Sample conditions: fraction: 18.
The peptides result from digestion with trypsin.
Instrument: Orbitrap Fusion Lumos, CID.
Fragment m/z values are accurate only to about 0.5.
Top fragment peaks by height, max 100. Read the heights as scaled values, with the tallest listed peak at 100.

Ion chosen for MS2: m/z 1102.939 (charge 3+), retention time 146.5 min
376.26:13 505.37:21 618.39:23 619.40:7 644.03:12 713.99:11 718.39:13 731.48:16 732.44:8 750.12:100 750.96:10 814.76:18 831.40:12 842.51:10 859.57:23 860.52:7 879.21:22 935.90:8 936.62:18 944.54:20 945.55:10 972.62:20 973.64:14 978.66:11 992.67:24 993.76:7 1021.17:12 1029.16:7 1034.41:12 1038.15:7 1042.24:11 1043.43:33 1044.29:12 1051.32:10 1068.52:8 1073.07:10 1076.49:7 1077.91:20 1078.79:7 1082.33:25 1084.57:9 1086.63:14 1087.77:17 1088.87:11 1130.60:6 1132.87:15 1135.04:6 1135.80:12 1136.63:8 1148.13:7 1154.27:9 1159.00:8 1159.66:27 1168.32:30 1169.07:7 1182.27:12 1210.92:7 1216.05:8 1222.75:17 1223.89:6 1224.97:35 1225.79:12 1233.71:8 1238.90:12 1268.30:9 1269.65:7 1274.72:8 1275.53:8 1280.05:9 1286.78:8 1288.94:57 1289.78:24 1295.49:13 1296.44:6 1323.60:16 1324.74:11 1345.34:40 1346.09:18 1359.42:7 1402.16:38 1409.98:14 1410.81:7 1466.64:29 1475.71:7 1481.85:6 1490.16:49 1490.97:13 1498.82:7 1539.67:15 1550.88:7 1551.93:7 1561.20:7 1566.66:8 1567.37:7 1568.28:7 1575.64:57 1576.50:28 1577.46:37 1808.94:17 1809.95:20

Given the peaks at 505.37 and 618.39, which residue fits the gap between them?
Peak-to-peak difference 113.02; matches leucine or isoleucine (L/I), residue mass 113.08.

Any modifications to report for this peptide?
Yes; a TMT 6/10/11-plex tag on the N-terminus, carbamidomethylation on C2 and a TMT 6/10/11-plex tag on K24.

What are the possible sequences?
[+229.1629]-VC[+57.0215]TQLLVSRPDEENITSYLQLIEK[+229.1629] [secure, 99%]

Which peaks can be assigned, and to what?
376.26 is y1, 505.37 is y2, 618.39 is y3, 619.40 is y3 isotope, 644.03 is b9++, 718.39 is b4, 731.48 is y4, 732.44 is y4 isotope, 750.12 is b11++, 814.76 is b12++, 831.40 is b5, 842.51 is y5-NH3, 859.57 is y5, 860.52 is y5 isotope, 879.21 is b13++, 935.90 is b14++, 944.54 is b6, 945.55 is b6 isotope, 972.62 is y6, 973.64 is y6 isotope, 992.67 is b15++, 1043.43 is b16++, 1086.63 is b17++, 1130.60 is b8, 1132.87 is y17++, 1135.80 is y7, 1136.63 is y7 isotope, 1168.32 is b18++, 1182.27 is y18++, 1222.75 is y8, 1223.89 is y8 isotope, 1224.97 is b19++, 1238.90 is y19++, 1269.65 is b9-NH3, 1286.78 is b9, 1288.94 is b20++, 1295.49 is y20++, 1345.34 is b21++, 1359.42 is y21++, 1402.16 is b22++, 1409.98 is y22++, 1466.64 is b23++, 1481.85 is b11-NH3, 1490.16 is y23++, 1498.82 is b11, 1550.88 is y11, 1551.93 is y11 isotope, 1808.94 is y13, 1809.95 is y13 isotope

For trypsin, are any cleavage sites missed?
No, none.

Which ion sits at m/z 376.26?
m/z 376.26: y1, the last residue (K), charge 1+.